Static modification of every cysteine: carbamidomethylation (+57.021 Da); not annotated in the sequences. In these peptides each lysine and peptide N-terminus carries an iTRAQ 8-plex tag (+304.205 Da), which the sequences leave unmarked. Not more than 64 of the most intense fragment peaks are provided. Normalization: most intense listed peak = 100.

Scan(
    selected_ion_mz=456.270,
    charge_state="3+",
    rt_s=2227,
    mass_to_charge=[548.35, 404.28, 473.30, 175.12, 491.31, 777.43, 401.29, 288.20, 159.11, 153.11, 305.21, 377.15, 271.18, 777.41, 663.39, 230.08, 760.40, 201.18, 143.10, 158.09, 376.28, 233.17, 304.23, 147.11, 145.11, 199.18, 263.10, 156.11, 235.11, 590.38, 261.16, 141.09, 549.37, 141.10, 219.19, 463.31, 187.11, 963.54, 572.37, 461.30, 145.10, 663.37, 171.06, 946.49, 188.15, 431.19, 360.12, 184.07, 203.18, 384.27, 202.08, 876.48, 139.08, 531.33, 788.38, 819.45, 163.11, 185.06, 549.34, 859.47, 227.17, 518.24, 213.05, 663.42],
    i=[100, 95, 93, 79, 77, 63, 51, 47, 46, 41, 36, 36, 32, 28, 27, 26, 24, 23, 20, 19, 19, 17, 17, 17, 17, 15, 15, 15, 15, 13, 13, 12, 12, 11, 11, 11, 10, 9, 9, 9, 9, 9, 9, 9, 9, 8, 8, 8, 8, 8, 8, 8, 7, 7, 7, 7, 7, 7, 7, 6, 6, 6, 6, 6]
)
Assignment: VSVNDFIIR 99%
Formula: C55[13C]7H103N16[15N]O17
Explained intensity: 70%
Bond coverage: 8 of 8
Source protein: Pyruvate dehydrogenase protein X component, mitochondrial (Pdhx, Q8BKZ9)
Location: 326-334
Neutral mass: 1365.788 Da
Stretches of unproven order: none
Marked peaks: 175.12 = y1, 288.20 = y2, 401.29 = y3, 548.35 = y4, 663.39 = y5, 777.43 = y6, 876.48 = y7, 963.54 = y8, 404.28 = b1, 491.31 = b2, 590.38 = b3, 819.45 = b5, 158.09 = y1-NH3, 271.18 = y2-NH3, 384.27 = y3-NH3, 531.33 = y4-NH3, 760.40 = y6-NH3, 859.47 = y7-NH3, 946.49 = y8-NH3, 473.30 = b2-H2O, 572.37 = b3-H2O, 376.28 = a1, 463.31 = a2, 159.11 = internal SV-CO, 187.11 = internal SV, 230.08 = internal ND, 263.10 = internal DF, 377.15 = internal NDF, 305.21 = cleaved tag

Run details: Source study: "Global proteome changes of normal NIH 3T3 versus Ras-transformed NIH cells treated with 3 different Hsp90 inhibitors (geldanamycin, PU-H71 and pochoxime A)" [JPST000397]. Sample source (organism): Mus musculus. Sample details: material: cultured fibroblast cells; time: 24 h treatment; medium: DMEM with 10% fetal bovine serum; mixed in run: normal NIH-3T3 and Ras-transformed NIH-3T3 cells treated with vehicle (DMSO), geldanamycin, PU-H71 or pochoxime A. Proteolysis was carried out with trypsin. The instrument was TripleTOF 5600.